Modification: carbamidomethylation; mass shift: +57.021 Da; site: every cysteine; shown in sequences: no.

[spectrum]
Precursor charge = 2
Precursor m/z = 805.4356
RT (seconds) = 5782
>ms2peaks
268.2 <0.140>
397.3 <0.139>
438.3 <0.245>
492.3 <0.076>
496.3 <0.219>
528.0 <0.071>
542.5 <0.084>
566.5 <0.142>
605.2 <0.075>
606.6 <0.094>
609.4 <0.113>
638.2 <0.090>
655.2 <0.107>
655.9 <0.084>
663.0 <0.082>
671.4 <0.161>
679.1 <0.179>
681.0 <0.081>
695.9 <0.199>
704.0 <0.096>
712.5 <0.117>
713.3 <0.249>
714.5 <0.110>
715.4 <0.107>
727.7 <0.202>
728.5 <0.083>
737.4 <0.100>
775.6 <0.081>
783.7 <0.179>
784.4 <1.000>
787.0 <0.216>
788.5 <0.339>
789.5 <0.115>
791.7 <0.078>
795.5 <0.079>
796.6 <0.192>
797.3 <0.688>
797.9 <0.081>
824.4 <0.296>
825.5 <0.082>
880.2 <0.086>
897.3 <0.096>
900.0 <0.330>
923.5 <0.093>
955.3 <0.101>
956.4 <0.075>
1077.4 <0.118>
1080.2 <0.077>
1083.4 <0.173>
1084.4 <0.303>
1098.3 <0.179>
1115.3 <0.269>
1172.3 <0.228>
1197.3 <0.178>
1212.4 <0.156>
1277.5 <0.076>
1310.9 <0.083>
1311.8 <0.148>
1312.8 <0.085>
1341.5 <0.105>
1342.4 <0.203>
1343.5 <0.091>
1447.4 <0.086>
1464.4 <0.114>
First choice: NAINIEELFQGISR(+6.02)
Posterior probability: 99%
Molecular formula: C64[13C]6H114N20O23; Calculated monoisotopic mass: 1608.8567 Da; Precursor mass error: -0.0 ppm; Cleavages seen: 8 of 13; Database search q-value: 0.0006; Protein match: Ras-related protein Rab-31 (Rab31, Q921E2); Precursor neutral mass: 1608.857 Da; Residues the ladder does not order: N1-I3, F9-Q10, G11-I12, S13-R14
Fragment assignments:
784.4 b7
797.3 precursor-NH3++
1084.4 y9
713.3 y6
438.3 y4
1172.3 b10
796.6 precursor-H2O++
1197.3 y10
1311.8 y11
268.2 y2
655.2 b6
955.3 y8
897.3 b8
638.2 b6-NH3
1312.8 y11 iso1
956.4 y8 iso1

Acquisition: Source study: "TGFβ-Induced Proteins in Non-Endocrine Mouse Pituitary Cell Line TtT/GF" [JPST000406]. Species of origin: Mus musculus. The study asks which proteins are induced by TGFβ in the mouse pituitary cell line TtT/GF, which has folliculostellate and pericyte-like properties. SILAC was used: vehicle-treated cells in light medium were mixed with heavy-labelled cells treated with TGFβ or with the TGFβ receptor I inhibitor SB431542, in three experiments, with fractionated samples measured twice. Conditions of this sample: strain: TtT/GF; material: cultured cells; silac mix: vehicle (light) and TGFβ (heavy); fraction: fraction 4. Enzymatic digestion was performed using trypsin. The mass spectrometer was LTQ Orbitrap. Fragments were measured at unit resolution, so match them within 0.5 m/z.